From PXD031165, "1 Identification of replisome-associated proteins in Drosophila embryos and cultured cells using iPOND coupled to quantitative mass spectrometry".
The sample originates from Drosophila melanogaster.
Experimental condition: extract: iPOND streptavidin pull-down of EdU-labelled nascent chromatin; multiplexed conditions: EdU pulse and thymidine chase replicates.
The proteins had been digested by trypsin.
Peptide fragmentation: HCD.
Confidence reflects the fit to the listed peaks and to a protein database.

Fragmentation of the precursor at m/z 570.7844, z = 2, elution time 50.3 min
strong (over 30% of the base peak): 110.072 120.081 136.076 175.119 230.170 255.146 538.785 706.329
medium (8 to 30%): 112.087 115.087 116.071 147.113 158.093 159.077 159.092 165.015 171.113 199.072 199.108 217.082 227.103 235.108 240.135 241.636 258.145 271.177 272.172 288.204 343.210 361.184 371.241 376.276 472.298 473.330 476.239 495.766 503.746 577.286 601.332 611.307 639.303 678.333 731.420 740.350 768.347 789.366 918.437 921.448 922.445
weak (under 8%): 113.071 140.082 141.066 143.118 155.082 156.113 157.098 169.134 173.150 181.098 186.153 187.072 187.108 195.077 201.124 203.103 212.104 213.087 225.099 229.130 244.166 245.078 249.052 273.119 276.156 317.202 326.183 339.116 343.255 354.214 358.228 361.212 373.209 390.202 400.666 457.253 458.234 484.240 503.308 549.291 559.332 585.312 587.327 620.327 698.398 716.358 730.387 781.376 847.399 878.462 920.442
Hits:
1. (+229.16)-MDTEM(+15.99)LR - almost certain, 99%
Formula: C43[13C]4H82N11[15N]O16S2 | Explained intensity: 37% | Bond coverage: 6 of 6 | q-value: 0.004 | Stretches of unproven order: none
Fragment assignments:
112.087	Imm-R-NH3
158.093	y1-NH3
175.119	y1
230.170	intact tag
271.177	y2-NH3
288.204	y2
361.212	b1
371.241	y3-CH4SO
476.239	b2
538.785	parent-CH4SO++
549.291	a3
577.286	b3
601.332	y5-CH4SO
678.333	a4
706.329	b4
716.358	y6-CH4SO
789.366	b5-CH4SO